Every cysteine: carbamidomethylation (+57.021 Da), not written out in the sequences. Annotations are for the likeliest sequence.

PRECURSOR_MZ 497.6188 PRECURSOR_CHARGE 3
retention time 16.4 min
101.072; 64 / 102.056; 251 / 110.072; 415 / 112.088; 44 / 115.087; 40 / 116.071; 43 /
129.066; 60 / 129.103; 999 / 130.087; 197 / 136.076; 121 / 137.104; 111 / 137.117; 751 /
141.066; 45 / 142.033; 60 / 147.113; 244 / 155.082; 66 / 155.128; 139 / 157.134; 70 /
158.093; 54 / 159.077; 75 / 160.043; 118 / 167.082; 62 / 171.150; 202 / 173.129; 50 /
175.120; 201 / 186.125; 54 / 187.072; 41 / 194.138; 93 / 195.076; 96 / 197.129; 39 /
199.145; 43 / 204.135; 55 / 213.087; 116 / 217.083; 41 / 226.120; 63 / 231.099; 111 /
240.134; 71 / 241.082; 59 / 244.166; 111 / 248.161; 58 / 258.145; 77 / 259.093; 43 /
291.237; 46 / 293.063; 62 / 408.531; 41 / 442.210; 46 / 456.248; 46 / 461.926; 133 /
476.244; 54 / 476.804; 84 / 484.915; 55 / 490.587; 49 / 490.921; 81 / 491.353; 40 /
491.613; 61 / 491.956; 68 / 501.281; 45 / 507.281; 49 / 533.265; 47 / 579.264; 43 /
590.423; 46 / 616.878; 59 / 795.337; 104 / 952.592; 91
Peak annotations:
a1: 102.056
immonium H: 110.072
y1-H2O: 137.117
y1: 155.128
int PGA: 226.120
a2: 231.099
b2-H2O: 241.082
b2: 259.093
y2: 291.237
b9-H2O++: 442.210
y9++: 476.804
y4: 491.353
precursor-H2O+++: 491.613
y5: 590.423
y12++: 616.878
y9: 952.592
Likeliest peptide: EESGK(+8.01)PGAHVTVK(+8.01)K(+8.01)
Conf.: likely
Measured neutral mass: 1489.835 Da

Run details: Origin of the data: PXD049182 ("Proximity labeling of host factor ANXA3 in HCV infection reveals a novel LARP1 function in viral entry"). Conditions of this sample: organism: Homo sapiens; hepatitis C virus; strain: Huh7.5; material: cell lysate streptavidin pull-down; extract: biotinylated proteins, streptavidin enrichment, in-gel trypsin digest. Digestion: trypsin. The mass spectrometer used was Q Exactive, with HCD as the fragmentation method.